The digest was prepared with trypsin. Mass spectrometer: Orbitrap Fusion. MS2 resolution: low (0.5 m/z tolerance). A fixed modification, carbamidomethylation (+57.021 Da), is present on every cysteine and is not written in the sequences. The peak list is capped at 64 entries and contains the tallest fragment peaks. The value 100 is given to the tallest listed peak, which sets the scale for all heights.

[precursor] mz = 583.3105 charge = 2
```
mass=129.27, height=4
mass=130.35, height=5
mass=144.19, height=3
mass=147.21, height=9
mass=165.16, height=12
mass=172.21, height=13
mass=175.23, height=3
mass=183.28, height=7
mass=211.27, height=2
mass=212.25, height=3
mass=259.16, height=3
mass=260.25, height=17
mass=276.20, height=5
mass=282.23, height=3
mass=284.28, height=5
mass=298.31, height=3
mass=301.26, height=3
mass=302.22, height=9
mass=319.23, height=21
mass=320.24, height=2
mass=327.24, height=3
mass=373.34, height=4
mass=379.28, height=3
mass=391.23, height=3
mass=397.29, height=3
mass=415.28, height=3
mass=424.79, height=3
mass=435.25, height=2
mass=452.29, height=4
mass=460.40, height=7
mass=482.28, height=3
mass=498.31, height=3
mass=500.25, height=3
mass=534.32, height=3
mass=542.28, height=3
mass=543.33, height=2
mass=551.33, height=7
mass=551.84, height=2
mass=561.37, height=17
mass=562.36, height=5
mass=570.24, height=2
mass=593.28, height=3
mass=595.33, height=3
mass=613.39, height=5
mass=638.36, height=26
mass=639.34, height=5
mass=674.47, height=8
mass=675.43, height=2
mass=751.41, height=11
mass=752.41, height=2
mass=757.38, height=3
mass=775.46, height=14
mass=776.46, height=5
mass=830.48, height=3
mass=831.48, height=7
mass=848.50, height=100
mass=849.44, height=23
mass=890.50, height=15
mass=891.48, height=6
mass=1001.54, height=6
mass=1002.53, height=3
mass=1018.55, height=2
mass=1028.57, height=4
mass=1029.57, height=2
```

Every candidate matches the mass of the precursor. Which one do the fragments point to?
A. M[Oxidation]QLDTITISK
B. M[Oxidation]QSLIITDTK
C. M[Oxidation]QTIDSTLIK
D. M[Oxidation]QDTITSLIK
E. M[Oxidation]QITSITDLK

D, M[Oxidation]QDTITSLIK. Matched ions (b and y): 5 for A, 4 for B, 7 for C, 11 for D and 5 for E.

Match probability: 99%
Peaks accounted for: 147.21 [y1]; 259.16 [b2-NH3]; 260.25 [y2]; 276.20 [b2]; 373.34 [y3]; 391.23 [b3]; 460.40 [y4]; 561.37 [y5]; 562.36 [y5 isotope]; 674.47 [y6]; 675.43 [y6 isotope]; 775.46 [y7]; 890.50 [y8]; 891.48 [y8 isotope]; 1018.55 [y9]